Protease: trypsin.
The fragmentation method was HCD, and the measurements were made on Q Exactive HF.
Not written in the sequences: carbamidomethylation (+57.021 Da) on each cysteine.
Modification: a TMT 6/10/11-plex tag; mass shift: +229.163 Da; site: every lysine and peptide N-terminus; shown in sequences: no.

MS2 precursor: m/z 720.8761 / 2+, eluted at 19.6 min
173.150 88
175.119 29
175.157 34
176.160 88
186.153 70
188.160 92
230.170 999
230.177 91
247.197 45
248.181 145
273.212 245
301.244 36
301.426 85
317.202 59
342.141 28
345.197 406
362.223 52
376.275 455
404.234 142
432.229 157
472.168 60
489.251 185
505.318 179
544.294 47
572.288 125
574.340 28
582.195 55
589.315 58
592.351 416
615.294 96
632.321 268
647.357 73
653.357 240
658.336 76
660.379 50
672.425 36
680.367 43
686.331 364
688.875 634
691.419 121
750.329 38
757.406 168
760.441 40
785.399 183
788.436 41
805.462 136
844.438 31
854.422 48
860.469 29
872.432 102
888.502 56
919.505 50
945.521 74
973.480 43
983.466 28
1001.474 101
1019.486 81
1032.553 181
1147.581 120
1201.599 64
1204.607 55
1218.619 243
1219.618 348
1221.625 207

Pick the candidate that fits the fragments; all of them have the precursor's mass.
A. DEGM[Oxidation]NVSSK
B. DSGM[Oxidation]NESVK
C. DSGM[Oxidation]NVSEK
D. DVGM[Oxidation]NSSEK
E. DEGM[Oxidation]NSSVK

C. In terms of matched b and y ions, the counts are 2 for A, 7 for B, 9 for C, 4 for D and 2 for E.

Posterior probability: 0.99
Fragment matches:
cleaved tag: 230.170
a(1)+: 317.202
b(1)+: 345.197
y(1)+: 376.275
a(2)+: 404.234
b(2)+: 432.229
b(3)+: 489.251
y(2)+: 505.318
b(4)-CH4SO+: 572.288
y(3)-H2O+: 574.340
y(3)+: 592.351
b(5)-CH4SO+: 686.331
parent-CH4SO++: 688.875
y(4)+: 691.419
b(5)+: 750.329
b(6)-CH4SO+: 785.399
y(5)-NH3+: 788.436
y(5)+: 805.462
b(7)-CH4SO+: 872.432
y(6)-CH4SO+: 888.502
y(7)-CH4SO+: 945.521
b(8)-CH4SO+: 1001.474
y(8)-CH4SO+: 1032.553